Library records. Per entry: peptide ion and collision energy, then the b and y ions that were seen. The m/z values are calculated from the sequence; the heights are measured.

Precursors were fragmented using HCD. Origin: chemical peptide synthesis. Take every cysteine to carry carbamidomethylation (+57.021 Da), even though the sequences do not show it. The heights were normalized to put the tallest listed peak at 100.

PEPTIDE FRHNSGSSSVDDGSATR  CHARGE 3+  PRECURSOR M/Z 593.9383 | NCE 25
[276.167] 1 (y(2)); [278.143] 1 (b(4)++); [304.177] 4 (b(2)); [321.659] 6 (b(5)++); [347.204] 5 (y(3));
[350.170] 7 (b(6)++); [361.159] 1 (y(7)++); [393.686] 16 (b(7)++); [410.693] 7 (y(8)++); [434.236] 5 (y(4));
[437.202] 13 (b(8)++); [441.236] 3 (b(3)); [454.209] 3 (y(9)++); [480.718] 34 (b(9)++); [491.257] 24 (y(5));
[497.725] 2 (y(10)++); [530.252] 21 (b(10)++); [555.279] 2 (b(4)); [587.765] 34 (b(11)++); [606.284] 29 (y(6));
[642.311] 2 (b(5)); [645.279] 20 (b(12)++); [673.790] 7 (b(13)++); [699.332] 4 (b(6)); [717.306] 3 (b(14)++);
[721.311] 100 (y(7)); [738.819] 3 (y(15)++); [752.824] 3 (b(15)++); [786.364] 7 (b(7)); [820.380] 18 (y(8));
[873.396] 5 (b(8)); [907.412] 15 (y(9)); [960.428] 10 (b(9)); [994.444] 8 (y(10)); [1059.497] 3 (b(10));
[1081.476] 2 (y(11)); [1138.497] 3 (y(12))

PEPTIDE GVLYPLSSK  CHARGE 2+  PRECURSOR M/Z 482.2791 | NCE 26
[157.097] 21 (b(2)); [234.145] 1 (y(2)); [266.160] 7 (y(5)++); [270.181] 30 (b(3)); [321.177] 7 (y(3));
[347.692] 3 (y(6)++); [404.234] 4 (y(7)++); [433.245] 2 (b(4)); [434.261] 2 (y(4)); [531.314] 100 (y(5));
[694.377] 53 (y(6)); [807.461] 51 (y(7))

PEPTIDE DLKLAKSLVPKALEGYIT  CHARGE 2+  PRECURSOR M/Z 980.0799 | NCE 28
[233.150] 4 (y(2)); [357.213] 9 (b(3)); [470.297] 25 (b(4)); [541.334] 25 (b(5)); [582.277] 2 (y(5));
[632.903] 4 (b(12)++); [669.429] 13 (b(6)); [689.445] 6 (b(13)++); [695.361] 4 (y(6)); [753.966] 19 (b(14)++);
[756.461] 6 (b(7)); [782.477] 8 (b(15)++); [864.009] 60 (b(16)++); [866.024] 6 (y(16)++); [869.545] 15 (b(8));
[920.551] 100 (b(17)++); [922.566] 9 (y(17)++); [968.614] 98 (b(9)); [991.546] 57 (y(9)); [1090.614] 9 (y(10));
[1193.762] 2 (b(11)); [1203.698] 6 (y(11)); [1264.799] 4 (b(12)); [1290.730] 11 (y(12)); [1377.883] 4 (b(13));
[1418.825] 6 (y(13)); [1489.862] 2 (y(14))

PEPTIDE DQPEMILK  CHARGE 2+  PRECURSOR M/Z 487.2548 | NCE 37
[147.113] 41 (y(1)); [244.093] 45 (b(2)); [260.197] 50 (y(2)); [365.712] 23 (y(6)++); [373.281] 27 (y(3));
[504.321] 39 (y(4)); [633.364] 27 (y(5)); [730.417] 100 (y(6))

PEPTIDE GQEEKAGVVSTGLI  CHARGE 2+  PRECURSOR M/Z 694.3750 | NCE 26
[132.102] 17 (y(1)); [186.087] 39 (b(2)); [245.186] 51 (y(2)); [302.207] 20 (y(3)); [315.130] 13 (b(3));
[400.201] 2 (b(8)++); [403.255] 21 (y(4)); [444.173] 16 (b(4)); [449.735] 15 (b(9)++); [490.287] 37 (y(5));
[493.251] 12 (b(10)++); [543.775] 4 (b(11)++); [572.286] 62 (b(12)++); [589.356] 21 (y(6)); [601.835] 2 (y(12)++);
[628.828] 34 (b(13)++); [643.305] 15 (b(6)); [688.424] 2 (y(7)); [745.445] 4 (y(8)); [799.394] 54 (b(8));
[816.483] 4 (y(9)); [898.463] 87 (b(9)); [944.578] 7 (y(10)); [985.495] 27 (b(10)); [1073.620] 10 (y(11));
[1086.543] 21 (b(11)); [1143.564] 100 (b(12)); [1202.663] 17 (y(12)); [1256.648] 16 (b(13))

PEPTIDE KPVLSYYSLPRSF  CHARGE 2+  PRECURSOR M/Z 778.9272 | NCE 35
[226.155] 34 (b(2)); [253.118] 2 (y(2)); [325.223] 37 (b(3)); [409.219] 2 (y(3)); [438.307] 36 (b(4));
[506.272] 43 (y(4)); [525.340] 10 (b(5)); [619.356] 13 (y(5)); [688.403] 6 (b(6)); [696.388] 2 (b(12)++);
[706.388] 40 (y(6)); [714.880] 4 (y(12)++); [851.466] 3 (b(7)); [869.452] 56 (y(7)); [938.498] 2 (b(8));
[1032.515] 47 (y(8)); [1051.582] 3 (b(9)); [1119.547] 100 (y(9)); [1232.631] 88 (y(10)); [1331.699] 35 (y(11));
[1428.752] 44 (y(12))

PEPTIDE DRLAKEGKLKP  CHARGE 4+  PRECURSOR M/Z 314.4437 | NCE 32
[116.071] 100 (y(1)); [136.571] 2 (b(2)++); [179.128] 3 (y(3)++); [244.166] 23 (y(2)); [271.687] 8 (y(5)++);
[272.135] 91 (b(2)); [328.546] 5 (y(9)+++); [380.580] 4 (y(10)+++); [385.219] 41 (b(3)); [385.711] 13 (b(7)++);
[400.255] 7 (y(7)++); [449.759] 13 (b(8)++); [456.257] 34 (b(4)); [506.301] 3 (b(9)++); [542.366] 2 (y(5));
[584.352] 16 (b(5)); [671.409] 3 (y(6)); [713.394] 3 (b(6)); [770.416] 3 (b(7))

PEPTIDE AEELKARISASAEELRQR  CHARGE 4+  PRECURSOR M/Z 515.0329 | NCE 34
[175.119] 42 (y(1)); [201.087] 27 (b(2)); [286.685] 19 (y(4)++); [330.130] 8 (b(3)); [351.206] 8 (y(5)++);
[496.274] 19 (y(13)+++); [538.973] 38 (y(14)+++); [573.797] 8 (y(10)++); [576.667] 54 (y(15)+++); [614.338] 12 (b(12)++);
[619.682] 100 (y(16)+++); [628.338] 8 (b(17)+++); [630.339] 8 (y(11)++); [662.696] 35 (y(17)+++)

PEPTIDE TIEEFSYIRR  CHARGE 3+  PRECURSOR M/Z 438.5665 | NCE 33
[175.119] 28 (y(1)); [215.139] 10 (b(2)); [331.220] 1 (y(2)); [347.703] 5 (y(5)++); [421.238] 21 (y(6)++);
[444.304] 2 (y(3)); [485.759] 20 (y(7)++); [550.280] 100 (y(8)++); [606.822] 12 (y(9)++); [694.399] 4 (y(5));
[841.468] 4 (y(6))

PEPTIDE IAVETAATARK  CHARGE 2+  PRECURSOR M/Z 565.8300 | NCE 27
[147.113] 3 (y(1)); [185.128] 68 (b(2)); [284.197] 24 (b(3)); [303.214] 2 (y(2)); [359.714] 8 (y(7)++);
[374.251] 7 (y(3)); [413.239] 16 (b(4)); [424.235] 18 (y(8)++); [473.769] 100 (y(9)++); [475.299] 17 (y(4));
[492.777] 3 (b(10)++); [509.288] 50 (y(10)++); [514.287] 5 (b(5)); [546.336] 42 (y(5)); [585.324] 4 (b(6));
[617.373] 41 (y(6)); [656.361] 2 (b(7)); [718.421] 74 (y(7)); [847.463] 81 (y(8)); [946.532] 47 (y(9));
[984.547] 3 (b(10)); [1017.569] 14 (y(10))